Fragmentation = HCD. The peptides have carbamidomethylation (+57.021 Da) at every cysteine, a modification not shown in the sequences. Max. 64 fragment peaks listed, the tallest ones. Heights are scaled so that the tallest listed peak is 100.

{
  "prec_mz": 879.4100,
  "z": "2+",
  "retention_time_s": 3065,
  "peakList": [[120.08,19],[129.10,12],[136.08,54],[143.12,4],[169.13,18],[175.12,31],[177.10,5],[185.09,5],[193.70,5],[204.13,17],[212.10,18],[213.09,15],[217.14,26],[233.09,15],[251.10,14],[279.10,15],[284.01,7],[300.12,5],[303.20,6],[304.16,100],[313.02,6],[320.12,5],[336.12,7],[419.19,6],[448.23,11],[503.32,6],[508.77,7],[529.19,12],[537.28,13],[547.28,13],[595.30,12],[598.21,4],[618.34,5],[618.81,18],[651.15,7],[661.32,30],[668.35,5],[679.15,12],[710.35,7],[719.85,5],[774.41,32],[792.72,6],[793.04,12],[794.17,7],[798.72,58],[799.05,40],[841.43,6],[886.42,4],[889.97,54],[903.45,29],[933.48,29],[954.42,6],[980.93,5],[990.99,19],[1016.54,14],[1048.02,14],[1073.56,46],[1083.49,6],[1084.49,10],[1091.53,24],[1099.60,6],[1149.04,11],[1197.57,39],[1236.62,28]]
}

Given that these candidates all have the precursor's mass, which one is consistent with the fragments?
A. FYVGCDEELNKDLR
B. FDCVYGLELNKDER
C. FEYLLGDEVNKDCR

B.

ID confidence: near certain, 99%
Matched peaks:
- 120.08: F immonium
- 136.08: Y immonium
- 175.12: y1
- 304.16: y2
- 419.19: y3
- 508.77: y8²⁺
- 537.28: y9²⁺
- 547.28: y4
- 618.81: y10²⁺
- 661.32: y5
- 668.35: y11²⁺
- 774.41: y6
- 886.42: y7-NH3
- 903.45: y7
- 1016.54: y8
- 1073.56: y9
- 1236.62: y10